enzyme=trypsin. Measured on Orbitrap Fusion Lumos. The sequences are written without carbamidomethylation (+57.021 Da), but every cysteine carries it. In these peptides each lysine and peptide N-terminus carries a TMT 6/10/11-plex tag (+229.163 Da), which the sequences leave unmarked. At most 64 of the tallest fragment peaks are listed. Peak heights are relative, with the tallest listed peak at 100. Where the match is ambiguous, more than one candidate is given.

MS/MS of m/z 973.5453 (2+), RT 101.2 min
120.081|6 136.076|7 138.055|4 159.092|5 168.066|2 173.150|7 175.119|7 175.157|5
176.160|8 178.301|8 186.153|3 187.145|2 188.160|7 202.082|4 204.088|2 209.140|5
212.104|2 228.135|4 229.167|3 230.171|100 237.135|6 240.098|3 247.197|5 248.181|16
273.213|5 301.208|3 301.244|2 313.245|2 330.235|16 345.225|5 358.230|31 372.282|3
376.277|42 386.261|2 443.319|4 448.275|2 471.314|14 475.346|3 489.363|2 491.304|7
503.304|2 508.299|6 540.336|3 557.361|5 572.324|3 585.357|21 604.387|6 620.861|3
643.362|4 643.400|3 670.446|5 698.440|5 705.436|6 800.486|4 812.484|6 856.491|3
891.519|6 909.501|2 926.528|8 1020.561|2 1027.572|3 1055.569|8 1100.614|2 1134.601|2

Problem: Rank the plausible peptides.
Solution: {"QLNLNNEWTLDK": "very strong, 99%"}

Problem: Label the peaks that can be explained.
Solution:
ion	m/z
tag ion	230.171
y1	376.277
b1	358.230
b3	585.357
a1	330.235
b2	471.314
b7	1055.569
b6	926.528
y2	491.304
y3	604.387
y4	705.436
b5	812.484
y5	891.519
a3	557.361
immonium W	159.092
b4	698.440
a4	670.446
int. LN	228.135
a2	443.319
a7	1027.572
b6-NH3	909.501
y7	1134.601
y6	1020.561

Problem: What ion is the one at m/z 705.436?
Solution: m/z 705.436 is y4: the last 4 residues (TLDK), charge 1+.

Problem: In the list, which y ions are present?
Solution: y1, y2, y3, y4, y5, y6 and y7.

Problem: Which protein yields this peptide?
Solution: Volume-regulated anion channel subunit LRRC8A (Lrrc8a, Q80WG5), residues 404 to 415.

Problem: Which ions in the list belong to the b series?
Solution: b1, b2, b3, b4, b5, b6 and b7.